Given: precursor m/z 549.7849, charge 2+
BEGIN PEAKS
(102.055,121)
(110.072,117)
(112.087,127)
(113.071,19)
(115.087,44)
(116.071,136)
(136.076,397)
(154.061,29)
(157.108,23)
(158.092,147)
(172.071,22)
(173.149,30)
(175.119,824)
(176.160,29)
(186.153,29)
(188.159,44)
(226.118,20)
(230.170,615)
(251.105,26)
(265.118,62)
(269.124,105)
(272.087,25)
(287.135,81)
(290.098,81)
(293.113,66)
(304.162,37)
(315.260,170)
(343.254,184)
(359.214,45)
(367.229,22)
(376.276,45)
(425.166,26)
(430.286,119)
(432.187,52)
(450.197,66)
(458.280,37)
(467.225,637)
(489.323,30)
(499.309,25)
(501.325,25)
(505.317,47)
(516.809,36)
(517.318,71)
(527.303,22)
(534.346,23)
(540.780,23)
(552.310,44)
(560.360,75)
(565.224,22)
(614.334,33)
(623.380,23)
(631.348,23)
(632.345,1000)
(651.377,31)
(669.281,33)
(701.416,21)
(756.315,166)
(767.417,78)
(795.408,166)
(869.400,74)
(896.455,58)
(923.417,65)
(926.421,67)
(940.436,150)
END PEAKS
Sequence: [TMT6plex]-ISSDYER (confidence 99%)
Modifications: a TMT 6/10/11-plex tag on the N-terminus; Molecular formula: C44[13C]4H76N11[15N]O17; Calculated monoisotopic mass: 1097.5556 Da; Mass error: -0.3 ppm; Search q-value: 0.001; Neutral mass: 1097.555 Da; Peptide ends: one end was not made by the enzyme
Ions assigned: 102.055 = imm. E | 112.087 = imm. R-NH3 | 136.076 = imm. Y | 157.108 = y1-H2O | 158.092 = y1-NH3 | 175.119 = y1 | 230.170 = whole tag | 265.118 = internal-YE-CO | 272.087 = internal-SSD-H2O | 287.135 = y2-NH3 | 290.098 = internal-SSD | 293.113 = internal-YE | 304.162 = y2 | 315.260 = a1 | 343.254 = b1 | 430.286 = b2 | 450.197 = y3-NH3 | 467.225 = y3 | 489.323 = a3 | 499.309 = b3-H2O | 517.318 = b3 | 540.780 = p-H2O^2 | 565.224 = y4-NH3 | 614.334 = b4-H2O | 632.345 = b4 | 669.281 = y5 | 756.315 = y6 | 767.417 = a5 | 795.408 = b5

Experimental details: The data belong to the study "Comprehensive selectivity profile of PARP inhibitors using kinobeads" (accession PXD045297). The sample is from Homo sapiens. Lysate mix (HEK293, K-562, placenta, HepG2) incubated with kinobeads and inhibitor dose series (30 uM start, 5-fold dilution); TMT labelled, no offline fractionation, Orbitrap LC-MS/MS. Conditions of this sample: material: lysate mix of HEK293, K-562, HepG2 cells and placenta; method: kinobeads pull-down, TMT labelled. Digestion was done with trypsin.